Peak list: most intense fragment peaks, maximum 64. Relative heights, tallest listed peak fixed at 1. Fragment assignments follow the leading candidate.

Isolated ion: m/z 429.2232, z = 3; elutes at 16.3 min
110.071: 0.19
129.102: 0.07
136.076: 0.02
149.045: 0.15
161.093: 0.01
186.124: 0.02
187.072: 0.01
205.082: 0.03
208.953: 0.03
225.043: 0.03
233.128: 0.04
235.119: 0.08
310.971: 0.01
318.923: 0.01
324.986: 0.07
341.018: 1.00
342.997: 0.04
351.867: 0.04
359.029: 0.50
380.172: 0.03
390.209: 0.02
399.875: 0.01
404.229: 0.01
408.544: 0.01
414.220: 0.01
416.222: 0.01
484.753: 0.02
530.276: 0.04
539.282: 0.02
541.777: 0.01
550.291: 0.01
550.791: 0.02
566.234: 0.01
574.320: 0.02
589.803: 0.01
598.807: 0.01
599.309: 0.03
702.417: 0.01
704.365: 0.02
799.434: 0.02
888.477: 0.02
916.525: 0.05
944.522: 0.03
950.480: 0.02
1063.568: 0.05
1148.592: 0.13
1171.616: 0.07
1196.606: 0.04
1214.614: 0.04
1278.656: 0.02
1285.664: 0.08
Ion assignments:
- 205.082: y2+
- 574.320: y5+
- 702.417: y6+
- 888.477: y8+
- 1148.592: y10+
- 235.119: b2+
- 484.753: b8++
- 1196.606: b10+
- 598.807: b10++
- 187.072: y2-H2O+
- 380.172: b3-H2O+
- 566.234: b5-H2O+
- 950.480: b8-H2O+
- 1063.568: b9-H2O+
- 589.803: b10-H2O++
- 110.071: immonium H
- 136.076: immonium Y
Top hit: HPYGEKKQIDA
Conf.: near certain
Modifications: none | Molecular formula: C57H88N16O18 | Calculated monoisotopic mass: 1284.6463 Da | Error: +1.2 ppm | Share of listed intensity explained: 22% | Cleavages seen: 8 of 10 | Observed mass: 1284.648 Da | Residues whose order the peaks leave open: G4-E5, K7-Q8

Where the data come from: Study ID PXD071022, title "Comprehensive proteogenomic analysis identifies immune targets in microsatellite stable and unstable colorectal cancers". The sample derives from Homo sapiens. Sample details: material: primary tumor tissue (colon); clinical group: colorectal adenocarcinoma; extract: HLA class I peptides (W6/32 immunoprecipitation). No protease digestion was performed before the peptides were measured. The mass spectrometer used for acquisition was Orbitrap Ascend.